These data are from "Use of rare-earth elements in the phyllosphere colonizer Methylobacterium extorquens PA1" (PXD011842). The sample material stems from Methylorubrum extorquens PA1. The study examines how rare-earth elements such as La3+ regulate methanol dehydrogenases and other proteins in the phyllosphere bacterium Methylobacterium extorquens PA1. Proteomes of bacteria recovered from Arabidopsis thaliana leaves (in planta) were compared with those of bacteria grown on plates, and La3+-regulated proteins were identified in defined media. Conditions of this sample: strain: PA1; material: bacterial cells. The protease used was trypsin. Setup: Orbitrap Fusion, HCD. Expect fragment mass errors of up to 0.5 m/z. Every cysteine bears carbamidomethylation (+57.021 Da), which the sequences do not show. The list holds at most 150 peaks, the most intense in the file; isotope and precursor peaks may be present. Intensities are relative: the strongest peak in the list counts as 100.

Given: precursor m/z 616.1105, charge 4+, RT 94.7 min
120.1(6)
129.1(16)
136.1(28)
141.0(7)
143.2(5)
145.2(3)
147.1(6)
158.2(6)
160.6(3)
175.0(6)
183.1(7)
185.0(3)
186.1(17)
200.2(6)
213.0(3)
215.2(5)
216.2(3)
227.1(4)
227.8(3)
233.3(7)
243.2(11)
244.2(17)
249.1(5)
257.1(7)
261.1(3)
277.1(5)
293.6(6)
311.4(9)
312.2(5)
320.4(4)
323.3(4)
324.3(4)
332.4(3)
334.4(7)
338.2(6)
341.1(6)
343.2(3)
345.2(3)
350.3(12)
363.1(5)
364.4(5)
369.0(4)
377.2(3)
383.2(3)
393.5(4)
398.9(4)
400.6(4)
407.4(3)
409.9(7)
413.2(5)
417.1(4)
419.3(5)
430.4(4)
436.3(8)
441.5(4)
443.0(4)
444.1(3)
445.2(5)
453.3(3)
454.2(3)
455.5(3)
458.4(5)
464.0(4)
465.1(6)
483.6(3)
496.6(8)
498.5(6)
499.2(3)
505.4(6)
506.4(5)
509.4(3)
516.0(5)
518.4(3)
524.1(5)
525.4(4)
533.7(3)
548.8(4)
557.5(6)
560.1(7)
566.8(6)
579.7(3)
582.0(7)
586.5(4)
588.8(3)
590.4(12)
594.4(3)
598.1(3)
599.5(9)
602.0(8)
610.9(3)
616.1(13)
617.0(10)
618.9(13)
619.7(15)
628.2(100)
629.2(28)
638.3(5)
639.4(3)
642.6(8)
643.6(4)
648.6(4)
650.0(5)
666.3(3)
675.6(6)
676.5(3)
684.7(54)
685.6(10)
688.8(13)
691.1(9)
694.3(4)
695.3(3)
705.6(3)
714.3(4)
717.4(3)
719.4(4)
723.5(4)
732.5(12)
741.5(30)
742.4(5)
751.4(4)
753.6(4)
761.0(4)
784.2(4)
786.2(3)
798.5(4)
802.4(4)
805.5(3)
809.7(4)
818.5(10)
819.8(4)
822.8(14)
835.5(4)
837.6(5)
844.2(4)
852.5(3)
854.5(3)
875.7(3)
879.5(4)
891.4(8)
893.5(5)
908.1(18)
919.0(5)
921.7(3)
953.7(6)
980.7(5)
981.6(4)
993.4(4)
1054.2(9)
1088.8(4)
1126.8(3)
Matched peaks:
147.1,y1 +K
599.5,y11^2+
628.2,y12^2+ +G
684.7,y13^2+ +L
822.8,y15^2+ +YL
908.1,y17^2+ +GI
186.1,b2 +AN
818.5,b8
590.4,y11-H2O^2+
618.9,y12-H2O^2+
129.1,y1-H2O or b3^2+
136.1,Imm-Y
Leading candidate: ANAVYEGIYLLGTSIARPLIAKK [0.99]
Modifications: none; Formula: C114H189N29O31; Theoretical neutral mass: 2460.4104 Da; Mass error: +1.0 ppm; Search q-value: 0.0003; Source protein: Argininosuccinate synthase (argG, A0A1S1P3R3); Protein positions: 88-110; Protein's organism: Methylorubrum extorquens; Precursor neutral mass: 2460.413 Da; Residues the ladder does not order: A1-N2, A3-E6, G7-I8, Y9-L10, T13-K22